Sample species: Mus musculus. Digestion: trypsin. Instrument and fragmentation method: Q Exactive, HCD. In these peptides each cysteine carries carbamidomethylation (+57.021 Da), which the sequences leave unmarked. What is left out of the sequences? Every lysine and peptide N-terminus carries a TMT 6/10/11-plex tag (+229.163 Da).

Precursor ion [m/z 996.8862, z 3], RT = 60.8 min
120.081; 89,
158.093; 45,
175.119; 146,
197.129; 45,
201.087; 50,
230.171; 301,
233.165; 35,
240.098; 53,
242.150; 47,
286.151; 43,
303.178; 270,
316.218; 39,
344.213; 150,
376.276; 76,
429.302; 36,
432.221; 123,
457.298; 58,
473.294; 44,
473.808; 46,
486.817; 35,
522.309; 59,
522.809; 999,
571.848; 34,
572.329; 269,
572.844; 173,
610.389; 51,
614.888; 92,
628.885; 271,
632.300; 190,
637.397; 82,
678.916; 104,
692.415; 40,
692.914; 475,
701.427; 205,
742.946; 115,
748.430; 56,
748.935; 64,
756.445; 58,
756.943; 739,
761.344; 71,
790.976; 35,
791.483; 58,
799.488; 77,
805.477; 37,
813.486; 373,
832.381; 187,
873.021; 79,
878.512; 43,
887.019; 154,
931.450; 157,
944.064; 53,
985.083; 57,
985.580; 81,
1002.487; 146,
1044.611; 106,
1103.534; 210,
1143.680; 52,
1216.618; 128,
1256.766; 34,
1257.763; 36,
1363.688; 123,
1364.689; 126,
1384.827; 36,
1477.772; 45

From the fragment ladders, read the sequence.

The precursor at m/z 996.8862 with charge 3+ has a neutral mass of 2987.637 Da.

For the y series, read from the C-terminus and start from water plus a proton (19.018):
y1 175.119: +156.101 = R
y2 303.178: +128.059 = Q
y3 432.221: +129.043 = E
y5 632.300: +200.079 = a gap, perhaps A + E
y6 761.344: +129.044 = E
y7 832.381: +71.037 = A
y8 931.450: +99.069 = V
y9 1002.487: +71.037 = A
y10 1103.534: +101.047 = T
y11 1216.618: +113.084 = L/I
y12 1363.688: +147.070 = F
What remains between the final y ion and the whole peptide (MH+)? 1624.96 = a gap (residues unknown)

b series, read from the N-terminus, beginning at a proton (1.007):
b1 344.213: +343.206 = N with the terminal +229.16
b2 457.298: +113.085 = L/I
b3 572.329: +115.031 = D
b5 1044.611: +472.282 = a gap, perhaps D + K(+229.16)
b6 1143.680: +99.069 = V
b7 1256.766: +113.086 = L/I
b8 1384.827: +128.061 = Q

b 1384.827 plus y 1363.688 differs from the neutral mass plus two protons by 241.14 = a gap, perhaps L/I + Q

Together the steps give NLD<gap 472.282>VLQ<gap 241.14>FLTAVAE<gap 200.079>EQR, with each open stretch written as its mass. Any L could be I.

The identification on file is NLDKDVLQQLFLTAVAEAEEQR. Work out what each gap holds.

K[+229.1629]D accounts for the 472.282 gap (calc. 472.285).
QL accounts for the 241.14 gap (calc. 241.143).
AE accounts for the 200.079 gap (calc. 200.080).
Whole peptide: calculated 2987.633 Da, measured 2987.637.

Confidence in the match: 99%
Peak annotations:
y1	175.119
y2	303.178
y3	432.221
y5	632.300
y6	761.344
y7	832.381
y8	931.450
y9	1002.487
y10	1103.534
y11	1216.618
y12	1363.688
b1	344.213
b2	457.298
b3	572.329
b5	1044.611
b5 2+	522.809
b6	1143.680
b7	1256.766
b7 2+	628.885
b8	1384.827
b8 2+	692.914
b9 2+	756.943
b10 2+	813.486
b11 2+	887.019
y1-NH3	158.093
y2-NH3	286.151
b9-NH3 2+	748.430
b11-NH3 2+	878.512
b13-H2O 2+	985.083
b13-NH3 2+	985.580
a1	316.218
a2	429.302
internal-AE	201.087
internal-LQ	242.150
internal-DK	473.294
F immonium	120.081
intact tag	230.171
b9-NH3 2+ isotope	748.935
b7 isotope	1257.763
y12 isotope	1364.689